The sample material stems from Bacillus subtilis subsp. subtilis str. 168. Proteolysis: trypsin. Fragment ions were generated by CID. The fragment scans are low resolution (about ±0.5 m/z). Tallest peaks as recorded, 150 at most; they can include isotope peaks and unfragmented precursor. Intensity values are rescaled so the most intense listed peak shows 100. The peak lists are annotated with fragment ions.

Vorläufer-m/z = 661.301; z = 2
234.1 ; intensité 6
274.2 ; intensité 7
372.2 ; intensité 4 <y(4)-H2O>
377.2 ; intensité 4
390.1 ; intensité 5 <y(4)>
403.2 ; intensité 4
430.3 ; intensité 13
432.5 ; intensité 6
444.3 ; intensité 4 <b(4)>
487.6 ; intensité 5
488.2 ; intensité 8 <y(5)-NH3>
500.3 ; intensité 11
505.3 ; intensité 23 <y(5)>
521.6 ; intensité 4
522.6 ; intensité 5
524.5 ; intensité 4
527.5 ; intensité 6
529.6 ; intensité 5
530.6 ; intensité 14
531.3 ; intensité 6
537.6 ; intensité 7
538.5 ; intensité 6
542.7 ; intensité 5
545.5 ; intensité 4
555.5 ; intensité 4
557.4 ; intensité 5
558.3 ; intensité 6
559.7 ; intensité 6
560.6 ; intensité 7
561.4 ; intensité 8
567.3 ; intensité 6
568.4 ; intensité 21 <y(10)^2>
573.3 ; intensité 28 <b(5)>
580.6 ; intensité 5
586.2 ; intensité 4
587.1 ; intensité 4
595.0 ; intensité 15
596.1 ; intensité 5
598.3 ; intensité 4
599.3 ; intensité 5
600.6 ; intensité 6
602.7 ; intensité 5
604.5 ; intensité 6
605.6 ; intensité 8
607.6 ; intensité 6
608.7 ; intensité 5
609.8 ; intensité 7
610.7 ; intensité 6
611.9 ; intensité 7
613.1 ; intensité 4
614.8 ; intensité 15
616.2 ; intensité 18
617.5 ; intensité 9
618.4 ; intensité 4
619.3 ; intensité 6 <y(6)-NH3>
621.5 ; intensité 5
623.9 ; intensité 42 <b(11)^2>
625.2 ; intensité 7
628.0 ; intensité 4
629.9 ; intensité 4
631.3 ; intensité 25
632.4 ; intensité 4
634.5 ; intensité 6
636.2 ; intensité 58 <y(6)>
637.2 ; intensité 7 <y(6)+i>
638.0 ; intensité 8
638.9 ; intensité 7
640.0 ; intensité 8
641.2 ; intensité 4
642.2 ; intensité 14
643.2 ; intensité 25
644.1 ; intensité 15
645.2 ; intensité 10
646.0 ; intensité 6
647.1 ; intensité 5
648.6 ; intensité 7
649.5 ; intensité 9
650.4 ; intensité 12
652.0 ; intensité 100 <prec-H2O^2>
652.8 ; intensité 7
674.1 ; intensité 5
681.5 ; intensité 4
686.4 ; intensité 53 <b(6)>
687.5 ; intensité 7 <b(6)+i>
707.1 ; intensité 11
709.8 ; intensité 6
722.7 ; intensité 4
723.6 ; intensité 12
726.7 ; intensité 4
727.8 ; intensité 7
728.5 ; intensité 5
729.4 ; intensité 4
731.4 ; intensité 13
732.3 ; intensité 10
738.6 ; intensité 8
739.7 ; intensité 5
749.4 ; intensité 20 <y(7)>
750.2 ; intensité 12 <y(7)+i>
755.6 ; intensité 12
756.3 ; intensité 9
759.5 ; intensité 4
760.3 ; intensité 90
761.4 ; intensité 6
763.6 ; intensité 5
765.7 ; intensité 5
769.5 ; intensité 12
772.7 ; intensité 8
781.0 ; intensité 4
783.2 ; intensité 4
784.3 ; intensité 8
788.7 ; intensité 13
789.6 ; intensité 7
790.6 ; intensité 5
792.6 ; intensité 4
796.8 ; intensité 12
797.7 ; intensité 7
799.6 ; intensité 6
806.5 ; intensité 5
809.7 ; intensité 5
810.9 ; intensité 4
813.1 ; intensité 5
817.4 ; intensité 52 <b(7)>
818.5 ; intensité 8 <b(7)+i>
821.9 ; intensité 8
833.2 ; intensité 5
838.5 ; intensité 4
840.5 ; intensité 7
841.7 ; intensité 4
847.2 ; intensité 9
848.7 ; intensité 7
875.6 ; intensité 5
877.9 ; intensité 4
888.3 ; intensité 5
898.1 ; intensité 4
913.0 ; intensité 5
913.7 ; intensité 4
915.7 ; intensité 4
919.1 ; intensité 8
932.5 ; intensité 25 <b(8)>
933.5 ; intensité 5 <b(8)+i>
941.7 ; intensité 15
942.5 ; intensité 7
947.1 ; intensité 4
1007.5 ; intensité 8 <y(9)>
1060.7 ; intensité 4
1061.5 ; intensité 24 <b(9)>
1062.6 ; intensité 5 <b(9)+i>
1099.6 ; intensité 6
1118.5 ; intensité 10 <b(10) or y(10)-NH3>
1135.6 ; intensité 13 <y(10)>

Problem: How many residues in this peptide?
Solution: 12 residues in total.

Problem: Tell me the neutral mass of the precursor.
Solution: The calculation (m/z − 1.00728) × 2 returns 1320.587 Da.

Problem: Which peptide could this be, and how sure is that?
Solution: SVKEEIMDEGQG
P(correct): 99%
Alternatives: -

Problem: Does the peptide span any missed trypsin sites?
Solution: Yes; the enzyme missed 1, after K3.

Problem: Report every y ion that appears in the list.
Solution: y4, y5, y6, y7, y9 and y10.